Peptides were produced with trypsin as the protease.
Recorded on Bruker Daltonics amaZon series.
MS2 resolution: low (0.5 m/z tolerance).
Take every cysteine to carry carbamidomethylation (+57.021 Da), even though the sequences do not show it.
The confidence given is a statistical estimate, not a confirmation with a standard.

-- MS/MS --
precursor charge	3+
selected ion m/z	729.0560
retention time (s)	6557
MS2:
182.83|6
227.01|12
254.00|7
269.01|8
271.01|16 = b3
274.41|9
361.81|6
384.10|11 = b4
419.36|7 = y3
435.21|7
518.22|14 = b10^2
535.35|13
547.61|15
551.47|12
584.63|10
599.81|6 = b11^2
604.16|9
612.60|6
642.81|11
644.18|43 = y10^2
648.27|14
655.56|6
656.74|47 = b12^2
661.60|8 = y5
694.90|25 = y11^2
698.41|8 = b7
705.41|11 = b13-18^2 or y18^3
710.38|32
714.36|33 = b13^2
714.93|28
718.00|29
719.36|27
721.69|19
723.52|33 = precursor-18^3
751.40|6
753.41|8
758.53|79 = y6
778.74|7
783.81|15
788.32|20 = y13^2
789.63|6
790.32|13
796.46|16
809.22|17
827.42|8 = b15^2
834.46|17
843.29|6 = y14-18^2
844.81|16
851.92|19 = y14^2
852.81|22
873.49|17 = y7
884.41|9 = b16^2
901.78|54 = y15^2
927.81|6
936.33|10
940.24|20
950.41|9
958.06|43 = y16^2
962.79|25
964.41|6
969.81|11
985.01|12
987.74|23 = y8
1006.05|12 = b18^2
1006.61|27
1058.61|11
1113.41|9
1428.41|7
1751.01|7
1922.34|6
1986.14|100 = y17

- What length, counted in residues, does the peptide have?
  Residue count: 19.

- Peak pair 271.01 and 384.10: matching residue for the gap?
  They sit 113.09 apart, and that matches leucine or isoleucine (L/I) (residue mass 113.08).

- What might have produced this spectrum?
  - AQAIVQSVTHYNDPEILMR 0.99

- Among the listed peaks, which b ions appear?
  b3, b4, b7, b10, b11, b12, b13, b15, b16 and b18.